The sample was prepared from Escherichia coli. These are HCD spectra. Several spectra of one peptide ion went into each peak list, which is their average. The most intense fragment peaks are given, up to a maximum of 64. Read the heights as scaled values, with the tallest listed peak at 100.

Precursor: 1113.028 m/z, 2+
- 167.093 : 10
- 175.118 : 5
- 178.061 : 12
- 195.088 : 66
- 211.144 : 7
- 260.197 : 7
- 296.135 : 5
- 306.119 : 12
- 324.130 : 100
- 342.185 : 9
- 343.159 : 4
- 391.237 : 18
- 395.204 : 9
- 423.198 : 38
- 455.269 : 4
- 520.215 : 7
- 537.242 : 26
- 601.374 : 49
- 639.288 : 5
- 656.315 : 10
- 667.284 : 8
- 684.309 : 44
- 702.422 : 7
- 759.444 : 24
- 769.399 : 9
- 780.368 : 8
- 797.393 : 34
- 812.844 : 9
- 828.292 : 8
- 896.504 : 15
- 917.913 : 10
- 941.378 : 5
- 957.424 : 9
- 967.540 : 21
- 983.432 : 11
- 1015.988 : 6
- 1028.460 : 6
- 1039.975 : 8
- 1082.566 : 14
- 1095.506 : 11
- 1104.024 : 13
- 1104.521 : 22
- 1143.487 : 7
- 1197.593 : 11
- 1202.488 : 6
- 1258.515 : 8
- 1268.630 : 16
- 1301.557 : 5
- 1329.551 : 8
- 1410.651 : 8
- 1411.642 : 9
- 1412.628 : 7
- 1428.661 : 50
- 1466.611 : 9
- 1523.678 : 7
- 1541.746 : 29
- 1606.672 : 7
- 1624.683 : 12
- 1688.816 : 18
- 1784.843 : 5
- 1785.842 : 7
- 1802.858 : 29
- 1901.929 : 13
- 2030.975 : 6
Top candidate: GHEVNFIC[Carbamidomethyl]ADDAHGTPIMLK, 99%
Modified residues: carbamidomethylation on C8
Calculated mass: 2224.0405 Da
Backbone bonds with an ion: 17 of 19
Protein match: Methionine--tRNA ligase (metG, P00959)
Position in protein: 43-62
Fragment annotation: 260.20: y2, 391.24: y3, 601.37: y5, 702.42: y6, 759.44: y7, 896.50: y8, 967.54: y9, 1082.57: y10, 1197.59: y11, 1268.63: y12, 1428.66: y13, 1541.75: y14, 1688.82: y15, 1802.86: y16, 1901.93: y17, 2030.98: y18, 1015.99: y18++, 195.09: b2, 324.13: b3, 423.20: b4, 537.24: b5, 684.31: b6, 797.39: b7, 957.42: b8, 1028.46: b9, 1143.49: b10, 1258.52: b11, 1329.55: b12, 1466.61: b13, 1624.68: b15, 812.84: b15++, 917.91: b17++, 983.43: b18++, 1039.98: b19++, 1410.65: y13-H2O, 1411.64: y13-NH3, 1784.84: y16-H2O, 1785.84: y16-NH3, 306.12: b3-H2O, 520.22: b5-NH3, 667.28: b6-NH3, 780.37: b7-NH3, 1606.67: b15-H2O, 167.09: a2, 296.14: a3, 395.20: a4, 656.32: a6, 769.40: a7, 1301.56: a12, 1104.02: precursor-H2O++, 1104.52: precursor-NH3++, 211.14: internal PI, 342.19: internal PIM, 343.16: internal EVN, 455.27: internal PIML, 1412.63: y13-NH3 iso1